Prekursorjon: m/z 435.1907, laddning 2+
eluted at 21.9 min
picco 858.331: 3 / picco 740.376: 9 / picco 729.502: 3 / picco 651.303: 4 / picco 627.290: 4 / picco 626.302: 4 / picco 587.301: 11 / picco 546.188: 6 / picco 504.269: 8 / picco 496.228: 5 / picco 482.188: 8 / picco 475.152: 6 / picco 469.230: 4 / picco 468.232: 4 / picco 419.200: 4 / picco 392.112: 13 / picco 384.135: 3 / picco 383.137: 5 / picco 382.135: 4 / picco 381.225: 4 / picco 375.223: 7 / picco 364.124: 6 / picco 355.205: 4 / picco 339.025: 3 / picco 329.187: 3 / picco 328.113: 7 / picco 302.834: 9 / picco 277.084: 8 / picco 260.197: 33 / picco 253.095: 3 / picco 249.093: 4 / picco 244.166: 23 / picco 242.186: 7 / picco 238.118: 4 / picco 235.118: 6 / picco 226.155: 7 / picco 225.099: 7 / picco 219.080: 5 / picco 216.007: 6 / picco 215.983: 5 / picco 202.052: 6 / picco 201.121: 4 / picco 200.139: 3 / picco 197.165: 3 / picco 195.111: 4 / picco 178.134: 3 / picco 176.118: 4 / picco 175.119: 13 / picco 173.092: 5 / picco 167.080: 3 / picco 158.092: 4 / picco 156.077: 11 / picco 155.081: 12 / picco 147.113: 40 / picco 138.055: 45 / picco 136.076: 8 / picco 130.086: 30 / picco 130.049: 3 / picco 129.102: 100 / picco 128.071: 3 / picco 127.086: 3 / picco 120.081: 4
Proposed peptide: AM(+15.99)M(+15.99)EDLK
Certainty: 99%
Molecular formula: C34H60N8O14S2
Theoretical neutral mass: 868.3670 Da
Precursor mass error: -0.2 ppm
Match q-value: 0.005
Protein match: Hydrophobic surface binding protein A-domain-containing protein (ALT_0314, A0AAN6BRX2)
Location: 127-133
Stretches of unproven order: A1-M2
Identified fragments:
- 129.102: y1-H2O
- 130.086: y1-NH3
- 147.113: y1
- 155.081: b2-CH4SO
- 219.080: b2
- 242.186: y2-H2O
- 260.197: y2
- 375.223: y3
- 392.112: M(+15.99)ED internal
- 504.269: y4
- 546.188: b5-CH4SO
- 587.301: y5-CH4SO
- 651.303: y5

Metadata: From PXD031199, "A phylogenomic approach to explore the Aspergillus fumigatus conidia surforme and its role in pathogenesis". Cleavage enzyme: trypsin. Measured on Q Exactive HF.